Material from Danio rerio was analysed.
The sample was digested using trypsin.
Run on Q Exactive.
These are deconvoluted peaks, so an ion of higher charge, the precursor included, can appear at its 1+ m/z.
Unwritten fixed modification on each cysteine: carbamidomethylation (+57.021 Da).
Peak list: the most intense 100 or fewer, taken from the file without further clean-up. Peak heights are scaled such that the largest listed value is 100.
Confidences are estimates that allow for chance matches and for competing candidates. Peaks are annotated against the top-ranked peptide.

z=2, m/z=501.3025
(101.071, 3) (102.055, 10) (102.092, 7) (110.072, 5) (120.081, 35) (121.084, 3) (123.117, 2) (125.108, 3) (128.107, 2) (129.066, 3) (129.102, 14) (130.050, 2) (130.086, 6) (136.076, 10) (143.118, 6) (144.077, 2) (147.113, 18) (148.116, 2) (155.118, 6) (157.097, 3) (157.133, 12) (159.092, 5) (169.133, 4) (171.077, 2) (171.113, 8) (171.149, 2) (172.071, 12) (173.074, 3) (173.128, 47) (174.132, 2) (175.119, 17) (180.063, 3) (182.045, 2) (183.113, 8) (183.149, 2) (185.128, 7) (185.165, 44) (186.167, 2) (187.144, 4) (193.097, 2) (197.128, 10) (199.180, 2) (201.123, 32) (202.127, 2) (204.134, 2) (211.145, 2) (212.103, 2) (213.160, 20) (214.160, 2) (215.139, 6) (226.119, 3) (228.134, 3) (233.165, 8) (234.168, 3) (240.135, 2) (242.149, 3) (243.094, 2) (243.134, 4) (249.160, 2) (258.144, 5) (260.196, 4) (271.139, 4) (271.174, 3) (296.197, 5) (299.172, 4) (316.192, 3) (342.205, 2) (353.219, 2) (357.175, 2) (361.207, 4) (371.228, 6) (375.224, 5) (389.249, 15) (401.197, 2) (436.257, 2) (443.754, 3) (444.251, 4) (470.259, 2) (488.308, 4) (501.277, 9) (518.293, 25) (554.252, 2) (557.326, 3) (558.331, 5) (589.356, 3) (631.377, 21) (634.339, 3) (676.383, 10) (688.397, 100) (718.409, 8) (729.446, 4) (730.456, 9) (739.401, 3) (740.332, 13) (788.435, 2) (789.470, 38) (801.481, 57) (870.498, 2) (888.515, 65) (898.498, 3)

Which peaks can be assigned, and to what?
175.119 → y1
389.249 → y3
518.293 → y4
631.377 → y5
316.192 → y5^2+
688.397 → y6
801.481 → y7
888.515 → y8
201.123 → b2
371.228 → b4
271.174 → y2-17
870.498 → y8-18
183.113 → b2-18
296.197 → b3-18
353.219 → b4-18
173.128 → a2
143.118 → internal LG-28
171.113 → internal LG
187.144 → internal TL-28
197.128 → internal TL-18
215.139 → internal TL
240.135 → internal SLG-18
243.134 → internal LE
258.144 → internal SLG
102.055 → imm E
174.132 → a2 M+1
202.127 → b2 M+1

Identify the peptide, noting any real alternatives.
LSLGLETLR (firm, 99%)

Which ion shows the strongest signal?
At m/z 688.397: y6, corresponding to the last 6 residues (GLETLR), charge 1+.